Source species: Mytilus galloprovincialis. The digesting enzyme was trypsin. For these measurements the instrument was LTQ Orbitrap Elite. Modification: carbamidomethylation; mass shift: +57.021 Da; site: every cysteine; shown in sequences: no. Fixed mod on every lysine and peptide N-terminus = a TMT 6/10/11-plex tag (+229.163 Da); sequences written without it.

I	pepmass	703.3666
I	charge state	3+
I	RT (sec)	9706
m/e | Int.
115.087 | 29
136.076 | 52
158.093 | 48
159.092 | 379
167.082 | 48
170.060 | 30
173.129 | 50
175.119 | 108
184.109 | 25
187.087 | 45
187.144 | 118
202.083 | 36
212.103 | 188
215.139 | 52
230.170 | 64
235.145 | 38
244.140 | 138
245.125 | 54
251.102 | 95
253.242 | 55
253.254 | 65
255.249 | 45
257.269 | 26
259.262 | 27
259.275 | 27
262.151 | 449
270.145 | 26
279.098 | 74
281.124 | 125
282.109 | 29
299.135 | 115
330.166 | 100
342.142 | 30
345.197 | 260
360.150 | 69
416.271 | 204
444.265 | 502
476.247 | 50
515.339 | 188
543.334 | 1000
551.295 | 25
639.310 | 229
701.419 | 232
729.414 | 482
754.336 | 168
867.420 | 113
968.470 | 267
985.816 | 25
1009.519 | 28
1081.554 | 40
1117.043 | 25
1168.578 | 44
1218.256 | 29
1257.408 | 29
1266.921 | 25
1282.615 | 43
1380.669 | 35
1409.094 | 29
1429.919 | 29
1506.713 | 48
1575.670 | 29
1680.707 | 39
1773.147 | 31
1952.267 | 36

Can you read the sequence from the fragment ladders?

Taking the precursor at m/z 703.3666 with its charge of 3+, we get a neutral mass of 2107.078 Da.

y fragments, read from the C-terminus, starting with one water and one proton (19.018):
y1 175.119: +156.101 = R
y2 262.151: +87.032 = S
y4 476.247: +214.096 = possibly D + V
y5 639.310: +163.063 = Y
y6 754.336: +115.026 = D
y7 867.420: +113.084 = L/I
y8 968.470: +101.050 = T
y9 1081.554: +113.084 = L/I
y10 1168.578: +87.024 = S
Last y ion to MH+: 939.51 = a gap that this step does not resolve

Reading the b ions from the N-terminus, with a proton (1.007) as the start:
b1 345.197: +344.190 = D with the terminal +229.16
b2 444.265: +99.068 = V
b3 543.334: +99.069 = V
b4 729.414: +186.080 = W

Given the precursor mass, the b ion at 729.414 and the y ion at 1168.578 break bonds that are 211.10 apart: possibly N + P

Combined: DVVW{211.10}SLTLDY{214.096}SR. These steps give only the mass of each gap. Each L may be isoleucine.

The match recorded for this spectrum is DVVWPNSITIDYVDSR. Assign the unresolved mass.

The gap of 211.10 is PN, calculated 211.096.
The gap of 214.096 is VD, calculated 214.095.
Total: 2107.079 Da calculated, 2107.078 Da from the precursor.

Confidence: 99%
Annotation: b3 at 543.334, b2 at 444.265, b4 at 729.414, y2 at 262.151, immonium W at 159.092, y8 at 968.470, b1 at 345.197, a4 at 701.419, y5 at 639.310, a2 at 416.271, a3 at 515.339, int(PN) at 212.103, y6 at 754.336, y2-H2O at 244.140, int(PNS-H2O) at 281.124, int(IT-CO) at 187.144, int(PNS) at 299.135, y7 at 867.420, y1 at 175.119, int(TID) at 330.166, int(DY-CO) at 251.102, int(DY) at 279.098, y3-NH3 at 360.150, tag ion at 230.170, y2-NH3 at 245.125, immonium Y at 136.076, int(IT) at 215.139, y4 at 476.247, y1-NH3 at 158.093, y10 at 1168.578, y9 at 1081.554, int(NS) at 202.083, int(PN-CO) at 184.109